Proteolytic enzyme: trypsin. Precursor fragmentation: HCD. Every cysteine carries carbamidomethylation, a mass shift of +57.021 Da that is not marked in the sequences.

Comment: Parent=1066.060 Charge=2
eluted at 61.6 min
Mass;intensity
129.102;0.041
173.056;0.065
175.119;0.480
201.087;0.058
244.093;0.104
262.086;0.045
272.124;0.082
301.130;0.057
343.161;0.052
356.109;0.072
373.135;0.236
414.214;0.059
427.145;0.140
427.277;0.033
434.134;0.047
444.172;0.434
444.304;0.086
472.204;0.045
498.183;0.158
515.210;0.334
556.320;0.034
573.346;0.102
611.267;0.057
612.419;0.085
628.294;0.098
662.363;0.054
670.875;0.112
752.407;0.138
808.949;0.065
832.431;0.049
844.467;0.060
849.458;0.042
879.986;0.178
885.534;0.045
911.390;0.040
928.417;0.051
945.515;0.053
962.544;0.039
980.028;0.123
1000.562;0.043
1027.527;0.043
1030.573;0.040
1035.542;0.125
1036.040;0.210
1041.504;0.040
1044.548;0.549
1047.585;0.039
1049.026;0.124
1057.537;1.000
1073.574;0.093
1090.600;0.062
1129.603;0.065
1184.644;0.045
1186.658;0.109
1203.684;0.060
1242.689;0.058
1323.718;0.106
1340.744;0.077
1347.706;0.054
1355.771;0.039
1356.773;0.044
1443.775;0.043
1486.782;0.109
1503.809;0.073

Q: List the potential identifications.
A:
  [+43.0058]-EAEAAIYHLQLFEELRR (confidence 90%)

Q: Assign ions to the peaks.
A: b1 (173.056), y1 (175.119), int. AE (201.087), b2 (244.093), int. AEA (272.124), int. YH (301.130), int. AEAA (343.161), b3 (373.135), int. IYH (414.214), y3-NH3 (427.277), b4 (444.172), y3 (444.304), b5 (515.210), y4-NH3 (556.320), y4 (573.346), b6 (628.294), y10-NH3²⁺ (662.363), y10²⁺ (670.875), y11²⁺ (752.407), y12²⁺ (808.949), y6-NH3 (832.431), y13²⁺ (844.467), y6 (849.458), y14²⁺ (879.986), b8 (928.417), y7-NH3 (945.515), y7 (962.544), y16²⁺ (980.028), b9 (1041.504), p-NH3²⁺ (1057.537), y8-NH3 (1073.574), y8 (1090.600), y9-NH3 (1186.658), y9 (1203.684), y10-NH3 (1323.718), y10 (1340.744), y11-NH3 (1486.782), y11 (1503.809)

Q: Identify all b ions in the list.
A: b1, b2, b3, b4, b5, b6, b8 and b9.

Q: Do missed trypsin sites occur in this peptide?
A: 1 in total, after R16.

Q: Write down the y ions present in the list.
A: y1, y3, y4, y6, y7, y8, y9, y10, y11, y12, y13, y14 and y16.